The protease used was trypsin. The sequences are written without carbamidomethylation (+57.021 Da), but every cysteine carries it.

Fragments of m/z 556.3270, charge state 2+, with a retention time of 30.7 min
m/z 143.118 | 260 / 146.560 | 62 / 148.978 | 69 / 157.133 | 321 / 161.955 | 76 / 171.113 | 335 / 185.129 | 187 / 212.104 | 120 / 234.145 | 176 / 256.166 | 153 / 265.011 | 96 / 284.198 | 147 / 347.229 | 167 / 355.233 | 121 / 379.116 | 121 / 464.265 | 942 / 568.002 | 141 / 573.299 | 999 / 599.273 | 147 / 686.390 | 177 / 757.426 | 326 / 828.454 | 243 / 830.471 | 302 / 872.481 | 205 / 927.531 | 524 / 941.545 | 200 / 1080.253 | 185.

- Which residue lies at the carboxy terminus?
  Residue: lysine (K).

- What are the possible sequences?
  AVLAAIPNSQK [99%]

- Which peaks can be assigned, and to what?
  a2: 143.118
int LA-CO: 157.133
b2: 171.113
int LA: 185.129
int PN: 212.104
int LAA: 256.166
b3: 284.198
b4: 355.233
y5: 573.299
y6: 686.390
y7: 757.426
y8: 828.454
y9: 941.545